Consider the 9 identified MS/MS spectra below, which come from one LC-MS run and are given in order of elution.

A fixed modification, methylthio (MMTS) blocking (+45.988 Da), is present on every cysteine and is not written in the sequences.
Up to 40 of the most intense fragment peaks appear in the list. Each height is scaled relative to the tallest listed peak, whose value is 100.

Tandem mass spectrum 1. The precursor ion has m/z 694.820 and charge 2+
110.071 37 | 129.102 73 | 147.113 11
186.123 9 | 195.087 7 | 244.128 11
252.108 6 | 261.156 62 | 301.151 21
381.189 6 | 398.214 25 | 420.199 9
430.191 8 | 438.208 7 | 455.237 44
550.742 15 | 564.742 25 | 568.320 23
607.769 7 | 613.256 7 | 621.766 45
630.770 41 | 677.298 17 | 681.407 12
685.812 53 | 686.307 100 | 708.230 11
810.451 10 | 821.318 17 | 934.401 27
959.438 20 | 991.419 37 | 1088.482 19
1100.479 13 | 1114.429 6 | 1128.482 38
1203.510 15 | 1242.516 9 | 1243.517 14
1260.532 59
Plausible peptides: {"KGDECELLGHNK": "confident, 99%"}
Annotated peaks: 110.071 imm H | 129.102 y1-18 | 147.113 y1 | 186.123 b2 | 195.087 internal GH | 244.128 y2-17 | 252.108 internal HN | 261.156 y2 | 301.151 b3 | 381.189 y3-17 | 398.214 y3 | 430.191 b4 | 438.208 y4-17 | 455.237 y4 | 564.742 b10(2+) | 568.320 y5 | 613.256 b11-17(2+) | 621.766 b11(2+) | 630.770 y11(2+) | 681.407 y6 | 685.812 precursor-18(2+) | 686.307 precursor-17(2+) | 708.230 b6 | 810.451 y7 | 821.318 b7 | 934.401 b8 | 959.438 y8 | 991.419 b9 | 1088.482 y9 | 1100.479 a10 | 1128.482 b10 | 1203.510 y10 | 1242.516 b11 | 1243.517 y11-17 | 1260.532 y11

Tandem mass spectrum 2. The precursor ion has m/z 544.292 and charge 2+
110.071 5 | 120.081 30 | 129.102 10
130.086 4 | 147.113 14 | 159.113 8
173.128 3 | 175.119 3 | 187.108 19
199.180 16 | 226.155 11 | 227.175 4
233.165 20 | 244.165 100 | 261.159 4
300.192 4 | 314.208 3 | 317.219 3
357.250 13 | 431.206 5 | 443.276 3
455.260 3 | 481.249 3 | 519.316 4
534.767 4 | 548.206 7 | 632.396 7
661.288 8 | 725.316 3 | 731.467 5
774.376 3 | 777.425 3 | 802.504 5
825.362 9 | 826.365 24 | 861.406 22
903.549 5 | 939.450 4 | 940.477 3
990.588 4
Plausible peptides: {"LISIIHSCR": "confident, 99%"}
Annotated peaks: 110.071 imm H | 175.119 y1 | 199.180 a2 | 227.175 b2 | 314.208 b3 | 431.206 y7(2+) | 548.206 y4 | 661.288 y5 | 774.376 y6 | 861.406 y7

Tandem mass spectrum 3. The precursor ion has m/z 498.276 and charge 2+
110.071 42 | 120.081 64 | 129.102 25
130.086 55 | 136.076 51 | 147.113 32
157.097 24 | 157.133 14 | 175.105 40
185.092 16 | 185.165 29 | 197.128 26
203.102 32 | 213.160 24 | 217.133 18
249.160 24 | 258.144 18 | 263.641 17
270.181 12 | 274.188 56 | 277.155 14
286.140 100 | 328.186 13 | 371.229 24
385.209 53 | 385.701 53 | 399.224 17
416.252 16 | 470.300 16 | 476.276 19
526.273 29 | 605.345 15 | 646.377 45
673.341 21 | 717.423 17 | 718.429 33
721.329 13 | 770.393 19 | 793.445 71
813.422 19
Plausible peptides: {"TTFGISLEK": "confident, 99%"}
Annotated peaks: 120.081 imm F | 129.102 y1-18 | 130.086 y1-17 | 147.113 y1 | 175.105 a2 | 185.092 b2-18 | 203.102 b2 | 258.144 y2-18 | 371.229 y3-18 | 476.276 y4 | 646.377 y6 | 793.445 y7

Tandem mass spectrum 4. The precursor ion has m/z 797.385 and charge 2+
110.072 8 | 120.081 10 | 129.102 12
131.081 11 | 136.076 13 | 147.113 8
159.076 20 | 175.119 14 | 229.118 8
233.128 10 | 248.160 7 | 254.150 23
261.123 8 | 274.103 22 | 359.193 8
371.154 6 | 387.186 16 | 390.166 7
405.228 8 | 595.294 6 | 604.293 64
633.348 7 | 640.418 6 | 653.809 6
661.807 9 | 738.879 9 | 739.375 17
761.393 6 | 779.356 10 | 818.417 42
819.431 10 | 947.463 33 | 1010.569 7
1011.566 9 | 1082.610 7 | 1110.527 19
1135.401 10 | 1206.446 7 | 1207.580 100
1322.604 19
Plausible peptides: {"GTLDPYEGQEVMVR": "confident, 99%"}
Annotated peaks: 131.081 a2 | 136.076 imm Y | 159.076 b2 | 175.119 y1 | 229.118 internal LD | 233.128 internal PY-28 | 254.150 b3-18 | 261.123 internal PY | 359.193 a4 | 387.186 b4 | 390.166 internal PYE | 405.228 y3 | 595.294 y10-18(2+) | 604.293 y10(2+) | 661.807 y11(2+) | 761.393 y6 | 818.417 y7 | 947.463 y8 | 1110.527 y9 | 1207.580 y10 | 1322.604 y11

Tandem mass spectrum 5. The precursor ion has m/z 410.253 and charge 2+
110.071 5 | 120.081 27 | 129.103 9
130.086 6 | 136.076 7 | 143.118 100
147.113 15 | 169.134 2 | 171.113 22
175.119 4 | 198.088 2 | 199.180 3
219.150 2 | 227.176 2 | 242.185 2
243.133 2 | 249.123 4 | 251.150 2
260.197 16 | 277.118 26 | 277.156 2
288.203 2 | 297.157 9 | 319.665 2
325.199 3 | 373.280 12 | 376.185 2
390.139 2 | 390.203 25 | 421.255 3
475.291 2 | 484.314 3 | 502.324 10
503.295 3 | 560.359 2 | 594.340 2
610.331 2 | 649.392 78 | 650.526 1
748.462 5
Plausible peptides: {"AVFELLK": "confident, 99%"}
Annotated peaks: 120.081 imm F | 129.103 y1-18 | 130.086 y1-17 | 143.118 a2 | 147.113 y1 | 171.113 b2 | 199.180 internal LL-28 | 227.176 internal LL | 242.185 y2-18 | 243.133 internal EL | 249.123 internal FE-28 | 260.197 y2 | 277.118 internal FE | 325.199 y5(2+) | 373.280 y3 | 376.185 internal VFE | 390.203 internal FEL | 484.314 y4-18 | 502.324 y4 | 649.392 y5 | 748.462 y6

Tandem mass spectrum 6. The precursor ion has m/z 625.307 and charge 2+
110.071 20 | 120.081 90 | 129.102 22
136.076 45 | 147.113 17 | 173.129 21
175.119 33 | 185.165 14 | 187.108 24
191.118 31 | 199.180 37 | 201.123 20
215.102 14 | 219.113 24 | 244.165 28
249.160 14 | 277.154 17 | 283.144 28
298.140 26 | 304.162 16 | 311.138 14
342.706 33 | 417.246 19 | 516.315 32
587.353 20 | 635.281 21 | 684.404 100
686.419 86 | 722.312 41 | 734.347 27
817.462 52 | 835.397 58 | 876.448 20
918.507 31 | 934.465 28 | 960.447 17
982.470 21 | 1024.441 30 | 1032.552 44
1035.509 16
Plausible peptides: {"DVTVLSMAEER": "confident, 99%"}
Annotated peaks: 175.119 y1 | 187.108 a2 | 215.102 b2 | 298.140 b3-18 | 304.162 y2 | 635.281 y5 | 722.312 y6 | 835.397 y7 | 934.465 y8 | 1035.509 y9
Probably co-isolated: FANTMGLVIER, 2+, precursor 625.84. Ions: 219.113 b2 | 417.246 y3 | 516.315 y4 | 686.419 y6 | 817.462 y7 | 918.507 y8 | 1032.552 y9

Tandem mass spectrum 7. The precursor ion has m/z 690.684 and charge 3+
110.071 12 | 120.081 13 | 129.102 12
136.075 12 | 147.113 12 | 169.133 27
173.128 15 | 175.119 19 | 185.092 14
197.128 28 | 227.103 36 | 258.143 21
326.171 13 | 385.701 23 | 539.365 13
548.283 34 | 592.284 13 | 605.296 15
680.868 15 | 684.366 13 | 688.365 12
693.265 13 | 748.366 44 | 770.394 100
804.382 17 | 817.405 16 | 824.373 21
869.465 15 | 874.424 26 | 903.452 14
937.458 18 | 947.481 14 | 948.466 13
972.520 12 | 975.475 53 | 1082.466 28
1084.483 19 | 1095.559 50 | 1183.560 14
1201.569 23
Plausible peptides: {"RVVIACEGTPEVPVHFDR": "fairly confident, 90%"}
Annotated peaks: 110.071 imm H | 120.081 b2-17(2+) | 169.133 internal VP-28 | 175.119 y1 | 197.128 internal VP | 227.103 internal PE | 326.171 internal PEV | 385.701 y6(2+) | 539.365 b5 | 548.283 y9(2+) | 592.284 b11-18(2+) | 688.365 b6 | 770.394 y6 | 817.405 b7 | 869.465 y7 | 874.424 b8 | 947.481 a9 | 948.466 b17(2+) | 975.475 b9 | 1095.559 y9 | 1183.560 b11-18 | 1201.569 b11

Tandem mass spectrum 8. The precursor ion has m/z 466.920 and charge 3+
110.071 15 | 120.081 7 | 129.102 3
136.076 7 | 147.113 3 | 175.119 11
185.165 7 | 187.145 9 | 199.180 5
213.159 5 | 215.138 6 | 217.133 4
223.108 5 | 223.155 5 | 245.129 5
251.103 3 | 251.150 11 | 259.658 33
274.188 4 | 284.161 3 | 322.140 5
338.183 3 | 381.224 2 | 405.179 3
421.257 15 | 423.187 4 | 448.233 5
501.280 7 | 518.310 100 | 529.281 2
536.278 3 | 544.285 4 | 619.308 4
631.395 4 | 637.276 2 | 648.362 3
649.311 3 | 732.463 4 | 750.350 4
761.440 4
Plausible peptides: {"LTSYAMTIPFVR": "confident, 99%"}
Annotated peaks: 120.081 imm F | 136.076 imm Y | 175.119 y1 | 187.145 a2 | 215.138 b2 | 217.133 internal PF-28 | 223.108 internal SY-28 | 245.129 internal PF | 251.103 internal SY | 259.658 y4(2+) | 274.188 y2 | 284.161 b3-18 | 322.140 internal SYA | 421.257 y3 | 423.187 internal TSYA | 501.280 y4-17 | 518.310 y4 | 536.278 b5 | 631.395 y5 | 649.311 b6-18 | 750.350 b7-18

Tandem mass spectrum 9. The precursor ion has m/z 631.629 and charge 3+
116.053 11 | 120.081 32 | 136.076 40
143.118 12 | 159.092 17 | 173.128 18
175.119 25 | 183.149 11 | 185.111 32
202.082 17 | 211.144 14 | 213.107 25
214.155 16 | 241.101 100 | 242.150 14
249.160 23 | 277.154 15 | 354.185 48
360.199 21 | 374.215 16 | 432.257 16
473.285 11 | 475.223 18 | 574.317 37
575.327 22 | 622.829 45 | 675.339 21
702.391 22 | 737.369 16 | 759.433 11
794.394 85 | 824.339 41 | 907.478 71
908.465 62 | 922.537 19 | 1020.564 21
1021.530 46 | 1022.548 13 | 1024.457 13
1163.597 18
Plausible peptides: {"SNPDLWGVSLCTVDGQR": "fairly confident, 90%"}
Annotated peaks: 159.092 imm W | 175.119 y1 | 202.082 b2 | 360.199 y3 | 475.223 y4 | 675.339 y6 | 824.339 y7 | 1024.457 y9

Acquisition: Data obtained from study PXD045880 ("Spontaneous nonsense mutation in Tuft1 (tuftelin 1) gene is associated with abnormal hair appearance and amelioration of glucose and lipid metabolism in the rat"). The sample comes from Rattus norvegicus. Conditions of this sample: strain: BXH6 recombinant inbred; material: liver; genotype: wild type. Digestion: trypsin. MS instrument: Orbitrap Exploris 480 | fragmentation: HCD.